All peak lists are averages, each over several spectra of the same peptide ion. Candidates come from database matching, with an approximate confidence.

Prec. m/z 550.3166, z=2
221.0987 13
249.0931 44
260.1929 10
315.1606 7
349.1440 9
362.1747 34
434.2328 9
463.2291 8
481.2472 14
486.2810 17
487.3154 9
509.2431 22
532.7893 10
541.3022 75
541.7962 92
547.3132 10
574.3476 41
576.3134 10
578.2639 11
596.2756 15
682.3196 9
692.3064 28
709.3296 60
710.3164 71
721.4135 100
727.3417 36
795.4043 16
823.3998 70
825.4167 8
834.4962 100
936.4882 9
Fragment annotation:
* 260.1929 = y2
* 487.3154 = y4
* 574.3476 = y5
* 721.4135 = y6
* 834.4962 = y7
* 486.2810 = y8++
* 727.3417 = b6
* 249.0931 = b2-NH3
* 362.1747 = b3-NH3
* 509.2431 = b4-NH3
* 596.2756 = b5-NH3
* 709.3296 = b6-H2O
* 710.3164 = b6-NH3
* 823.3998 = b7-NH3
* 936.4882 = b8-NH3
* 541.3022 = parent-H2O++
* 541.7962 = parent-NH3++
* 315.1606 = internal-SNL
* 349.1440 = internal-FSN
Likeliest peptide: QHLFSNLIK (0.99)
Calculated mass: 1098.6186 Da

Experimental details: Species of origin: Zea mays. Fragmentation by CID.